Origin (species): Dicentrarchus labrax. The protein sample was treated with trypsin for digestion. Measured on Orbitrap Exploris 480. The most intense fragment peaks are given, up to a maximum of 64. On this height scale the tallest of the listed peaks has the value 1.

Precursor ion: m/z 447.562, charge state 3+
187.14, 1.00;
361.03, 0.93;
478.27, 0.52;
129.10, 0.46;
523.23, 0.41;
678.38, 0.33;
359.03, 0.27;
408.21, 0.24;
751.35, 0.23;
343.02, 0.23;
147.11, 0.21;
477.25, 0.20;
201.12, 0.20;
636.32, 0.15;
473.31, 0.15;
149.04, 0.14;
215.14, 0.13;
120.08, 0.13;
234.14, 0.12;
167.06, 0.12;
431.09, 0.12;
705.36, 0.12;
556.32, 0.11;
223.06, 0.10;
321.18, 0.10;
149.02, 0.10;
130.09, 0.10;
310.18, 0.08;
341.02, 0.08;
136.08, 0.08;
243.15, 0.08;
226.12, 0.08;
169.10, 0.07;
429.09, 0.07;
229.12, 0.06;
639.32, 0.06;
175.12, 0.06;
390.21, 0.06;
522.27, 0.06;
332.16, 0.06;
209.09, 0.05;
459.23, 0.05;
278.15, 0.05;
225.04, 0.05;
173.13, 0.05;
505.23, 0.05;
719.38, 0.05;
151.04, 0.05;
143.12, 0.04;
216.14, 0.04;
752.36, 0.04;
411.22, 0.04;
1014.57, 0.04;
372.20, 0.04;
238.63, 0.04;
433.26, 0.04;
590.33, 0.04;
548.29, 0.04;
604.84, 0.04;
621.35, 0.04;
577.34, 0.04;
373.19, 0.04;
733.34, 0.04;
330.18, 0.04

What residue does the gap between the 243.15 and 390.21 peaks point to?
Taking the difference yields 147.06, in agreement with phenylalanine (F), residue mass 147.07.

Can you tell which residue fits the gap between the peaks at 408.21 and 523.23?
A gap of 115.02 fits aspartate (D), residue mass 115.03.

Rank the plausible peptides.
NKFSIDLDSSSK
Match confidence: almost certain

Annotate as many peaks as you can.
120.08,Imm-F
129.10,y1-H2O
130.09,y1-NH3
147.11,y1
216.14,y2-H2O
226.12,b2-NH3
234.14,y2
243.15,b2
321.18,y3
372.20,b3-H2O
373.19,b3-NH3
390.21,b3
408.21,y4
459.23,b4-H2O
477.25,b4
505.23,y5-H2O
523.23,y5
590.33,b5
636.32,y6
705.36,b6
733.34,y7-H2O
751.35,y7

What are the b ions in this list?
b2, b3, b4, b5 and b6.

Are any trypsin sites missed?
No cut occurred after K2, so the count is 1.

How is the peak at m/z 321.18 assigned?
The ion at m/z 321.18 is y3, corresponding to the last 3 residues (SSK), charge 1+.

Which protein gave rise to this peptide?
Ig-like domain-containing protein (A0A8C4NQM2), residues 92 to 103; number of other genes with the same peptide: 1.